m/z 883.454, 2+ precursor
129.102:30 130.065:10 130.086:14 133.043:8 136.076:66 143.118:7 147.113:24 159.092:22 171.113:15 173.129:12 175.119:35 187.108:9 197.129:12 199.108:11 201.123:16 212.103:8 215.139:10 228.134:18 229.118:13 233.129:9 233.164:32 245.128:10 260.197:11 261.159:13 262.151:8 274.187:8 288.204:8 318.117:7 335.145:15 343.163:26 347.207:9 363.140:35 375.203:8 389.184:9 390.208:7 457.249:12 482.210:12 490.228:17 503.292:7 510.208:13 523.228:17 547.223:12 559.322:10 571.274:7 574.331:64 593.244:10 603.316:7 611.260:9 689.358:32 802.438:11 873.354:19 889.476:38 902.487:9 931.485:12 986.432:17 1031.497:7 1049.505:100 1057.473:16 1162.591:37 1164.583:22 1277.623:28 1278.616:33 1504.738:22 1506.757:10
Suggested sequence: LFGGLDIC[+57.0215]SIDALQSR as its M+1 isotope - good
Modified residues: carbamidomethylation on C8; Matched intensity: 53%; Cleavages seen: 13 of 15; Measured neutral mass: 1764.893 Da (M+1 peak)
Explained peaks: y1 (175.119) | y2 (262.151) | y3 (390.208) | y4 (503.292) | y5 (574.331) | y6 (689.358) | y7 (802.438) | y8 (889.476) | y9 (1049.505) | y10 (1162.591) | y11 (1277.623) | y14 (1504.738) | b2 (261.159) | b4 (375.203) | b6 (603.316) | y2-NH3 (245.128) | y9-H2O (1031.497) | a2 (233.164) | a4 (347.207) | int GL-CO (143.118) | int GL (171.113) | int SI-CO (173.129) | int SI (201.123) | int GGL (228.134) | int LD (229.118) | int GGLD (343.163) | imm(C(cam)) (133.043) | y11 13C (1278.616)

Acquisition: Sample from Schistosoma mansoni. Recorded for this sample: material: male posterior third (back end); time: adult, 45 days after mouse infection; sex: male. The peptides result from digestion with trypsin.